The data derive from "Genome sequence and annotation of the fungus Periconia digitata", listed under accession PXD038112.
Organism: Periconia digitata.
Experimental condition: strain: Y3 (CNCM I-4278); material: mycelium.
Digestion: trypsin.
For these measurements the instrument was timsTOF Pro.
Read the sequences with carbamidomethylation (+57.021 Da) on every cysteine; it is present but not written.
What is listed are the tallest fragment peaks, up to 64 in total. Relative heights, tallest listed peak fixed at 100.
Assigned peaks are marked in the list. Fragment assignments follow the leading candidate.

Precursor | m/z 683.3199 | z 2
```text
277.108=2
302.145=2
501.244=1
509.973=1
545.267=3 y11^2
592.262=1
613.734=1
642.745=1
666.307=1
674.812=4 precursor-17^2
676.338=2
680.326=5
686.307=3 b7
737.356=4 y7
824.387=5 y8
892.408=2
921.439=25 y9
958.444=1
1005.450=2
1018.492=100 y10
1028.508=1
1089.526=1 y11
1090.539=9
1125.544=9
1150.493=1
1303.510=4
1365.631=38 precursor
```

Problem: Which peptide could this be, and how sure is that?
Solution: EFAPPSGPSSSFR - 0.99

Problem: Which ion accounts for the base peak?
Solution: Identity of m/z 1018.492: y10 - the last 10 residues (PPSGPSSSFR), charge 1+.

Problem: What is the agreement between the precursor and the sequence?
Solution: Compared with the calculated m/z (683.3253), the error amounts to -7.9 ppm.

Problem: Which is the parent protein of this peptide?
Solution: Uncharacterized protein (PDIGIT_LOCUS4203, A0A9W4UA51), residues 288 to 300.